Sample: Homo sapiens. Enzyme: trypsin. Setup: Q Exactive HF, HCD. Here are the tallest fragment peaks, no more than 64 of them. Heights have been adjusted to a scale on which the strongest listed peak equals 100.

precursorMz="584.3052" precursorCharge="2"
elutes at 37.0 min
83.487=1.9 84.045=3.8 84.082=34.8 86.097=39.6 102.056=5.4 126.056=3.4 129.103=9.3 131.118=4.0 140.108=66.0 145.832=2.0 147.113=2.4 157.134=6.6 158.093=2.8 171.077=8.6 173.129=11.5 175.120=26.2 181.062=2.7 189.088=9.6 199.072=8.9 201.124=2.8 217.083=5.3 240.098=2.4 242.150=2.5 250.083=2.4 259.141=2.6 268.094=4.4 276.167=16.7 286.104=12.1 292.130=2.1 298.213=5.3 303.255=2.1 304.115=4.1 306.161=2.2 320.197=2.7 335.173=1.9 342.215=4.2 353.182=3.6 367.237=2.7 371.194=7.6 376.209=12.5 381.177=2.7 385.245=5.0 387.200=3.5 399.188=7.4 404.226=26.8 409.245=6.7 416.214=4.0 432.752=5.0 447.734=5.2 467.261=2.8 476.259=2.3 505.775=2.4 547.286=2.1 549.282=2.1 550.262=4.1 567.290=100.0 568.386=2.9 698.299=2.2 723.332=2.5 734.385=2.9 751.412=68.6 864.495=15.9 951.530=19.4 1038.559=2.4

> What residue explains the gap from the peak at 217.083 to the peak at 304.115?
gap=87.032; residue=serine (S); residue mass=87.032

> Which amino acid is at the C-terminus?
R = arginine.

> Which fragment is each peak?
y1+ +R (175.12) | y2+ +T (276.17) | y3+ +Q (404.23) | y4+ +Y (567.29) | y5+ +K(prop) (751.41) | y5++ (376.21) | y6+ +L (864.50) | y6++ (432.75) | y7+ +S (951.53) | y8+ +S (1038.56) | b2+ +ES (217.08) | b3+ +S (304.12) | y1-NH3+ (158.09) | y2-NH3+ (259.14) | y3-NH3+ (387.20) | y4-H2O+ (549.28) | y4-NH3+ (550.26) | y5-NH3+ (734.39) | y7-H2O++ (467.26) | b2-H2O+ (199.07) | b3-H2O+ (286.10) | b4-H2O+ (399.19) | a1+ (102.06) | a2+ (189.09) | SL-CO internal (173.13) | SL internal (201.12) | YQ internal (292.13) | LK(prop) internal (298.21) | SLK(prop)-H2O internal (367.24) | SLK(prop) internal (385.25) | imm. E-H2O (84.05) | imm. L/I (86.10)

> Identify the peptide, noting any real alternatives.
- ESSLK(prop)YQTR - fairly high, 90%

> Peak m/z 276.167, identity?
Ion: y2+. m/z: 276.167. Corresponds to the last 2 residues (TR), charge 1+.

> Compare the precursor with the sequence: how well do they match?
That is an error of +2.3 ppm, since the calculated m/z is 584.3039.